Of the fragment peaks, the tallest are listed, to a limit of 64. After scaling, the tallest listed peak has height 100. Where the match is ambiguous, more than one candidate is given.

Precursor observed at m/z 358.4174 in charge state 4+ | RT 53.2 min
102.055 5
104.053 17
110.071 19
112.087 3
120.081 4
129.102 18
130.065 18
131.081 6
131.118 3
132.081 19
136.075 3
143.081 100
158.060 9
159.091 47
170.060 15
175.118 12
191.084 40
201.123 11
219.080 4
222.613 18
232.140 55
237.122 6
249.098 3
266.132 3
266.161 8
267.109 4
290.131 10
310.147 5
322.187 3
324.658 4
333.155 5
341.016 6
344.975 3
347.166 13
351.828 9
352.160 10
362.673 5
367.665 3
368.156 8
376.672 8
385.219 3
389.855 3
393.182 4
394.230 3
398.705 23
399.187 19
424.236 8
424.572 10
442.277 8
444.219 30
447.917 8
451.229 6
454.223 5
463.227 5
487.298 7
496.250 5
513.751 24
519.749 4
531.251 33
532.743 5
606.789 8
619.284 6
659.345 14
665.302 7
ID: SMWTEHKSPDGR
Confidence in the match: confident
Molecular formula: C60H91N19O20S
Calculated monoisotopic mass: 1429.6408 Da
Intensity explained: 52%
Backbone bonds with an ion: 10 of 11
Residues whose order the peaks leave open: S1-M2
Labelled peaks: immonium E 102.055; immonium M 104.053; immonium H 110.071; immonium R-NH3 112.087; immonium W 159.091; y1 175.118; a2 191.084; b2 219.080; y4²⁺ 222.613; y2 232.140; internal EH-H2O 249.098; y5²⁺ 266.132; internal HK 266.161; internal EH 267.109; y3 347.166; internal TEH 368.156; y7²⁺ 398.705; y4 444.219; y8-H2O²⁺ 454.223; y8²⁺ 463.227; internal TEHK 496.250; y9²⁺ 513.751; y5 531.251; y10²⁺ 606.789; y6 659.345

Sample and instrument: Species listed for the study: Homo sapiens and Mus musculus. The digestion used trypsin. The peptides were measured on Q Exactive.